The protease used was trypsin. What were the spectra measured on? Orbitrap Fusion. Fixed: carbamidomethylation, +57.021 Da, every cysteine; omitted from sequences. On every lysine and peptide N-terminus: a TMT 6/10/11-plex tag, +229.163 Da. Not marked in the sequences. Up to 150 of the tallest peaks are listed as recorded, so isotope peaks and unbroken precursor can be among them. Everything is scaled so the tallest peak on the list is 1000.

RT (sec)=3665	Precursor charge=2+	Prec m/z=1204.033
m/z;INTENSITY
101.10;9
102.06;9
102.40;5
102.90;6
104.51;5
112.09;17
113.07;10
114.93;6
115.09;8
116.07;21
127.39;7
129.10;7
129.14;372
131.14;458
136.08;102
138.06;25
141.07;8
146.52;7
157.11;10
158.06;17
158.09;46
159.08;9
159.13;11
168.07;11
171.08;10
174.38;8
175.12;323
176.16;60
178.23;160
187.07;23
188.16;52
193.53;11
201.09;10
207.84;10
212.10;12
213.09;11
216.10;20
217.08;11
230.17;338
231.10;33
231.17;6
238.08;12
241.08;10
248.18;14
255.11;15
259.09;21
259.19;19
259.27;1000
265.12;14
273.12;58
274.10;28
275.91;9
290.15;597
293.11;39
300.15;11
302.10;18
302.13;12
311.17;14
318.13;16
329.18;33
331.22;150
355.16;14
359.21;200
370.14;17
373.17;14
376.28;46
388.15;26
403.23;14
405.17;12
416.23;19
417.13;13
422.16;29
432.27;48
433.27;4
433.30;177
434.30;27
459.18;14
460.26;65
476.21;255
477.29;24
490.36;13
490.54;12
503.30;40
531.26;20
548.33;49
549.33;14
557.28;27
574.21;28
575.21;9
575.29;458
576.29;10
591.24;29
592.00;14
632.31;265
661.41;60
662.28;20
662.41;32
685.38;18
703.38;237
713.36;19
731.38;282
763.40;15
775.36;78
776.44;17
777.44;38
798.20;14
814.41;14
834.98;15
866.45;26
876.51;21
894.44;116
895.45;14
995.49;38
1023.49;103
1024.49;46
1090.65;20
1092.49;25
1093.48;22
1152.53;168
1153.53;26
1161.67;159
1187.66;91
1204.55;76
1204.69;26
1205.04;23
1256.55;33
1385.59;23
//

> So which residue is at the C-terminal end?
Residue: arginine (R).

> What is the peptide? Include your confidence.
1) ETDGVYEEYSTELADADDR (very high, 99%)

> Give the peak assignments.
y1+ +R 175.12, y2+ +D 290.15, y3+ +D 405.17, y4+ +A 476.21, y5+ +D 591.24, y6+ +A 662.28, y7+ +L 775.36, y10+ +STE 1092.49, b1+ +E 359.21, b2+ +T 460.26, b3+ +D 575.29, b4+ +G 632.31, b5+ +V 731.38, b6+ +Y 894.44, b7+ +E 1023.49, b8+ +E 1152.53, y1-H2O+ 157.11, y1-NH3+ 158.09, y2-NH3+ 273.12, y3-NH3+ 388.15, y4-NH3+ 459.18, y5-NH3+ 574.21, b3-H2O+ 557.28, b5-H2O+ 713.36, a1+ 331.22, a2+ 432.27, a5+ 703.38, a6+ 866.45, a7+ 995.49, AD-CO internal 159.08, AD internal 187.07, TE-H2O internal 213.09, TD internal 217.08, TE internal 231.10, EE-H2O internal 241.08, EE internal 259.09, YE-CO internal 265.12, TDG internal 274.10, YE internal 293.11, LAD internal 300.15, DAD internal 302.10, STE internal 318.13, TDGV internal 373.17, DADD internal 417.13, YEE internal 422.16, imm(E) 102.06, imm(R-NH3) 112.09, imm(Y) 136.08, tag ion 230.17, reporter 129.14, reporter 131.14, tag ion 13C 231.17, a2+ 13C 433.27, y5-NH3+ 13C 575.21, b3+ 13C 576.29, b6+ 13C 895.45, b7+ 13C 1024.49, b8+ 13C 1153.53

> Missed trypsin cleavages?
Count: 0.

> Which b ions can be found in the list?
b1, b2, b3, b4, b5, b6, b7 and b8.

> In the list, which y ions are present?
y1, y2, y3, y4, y5, y6, y7 and y10.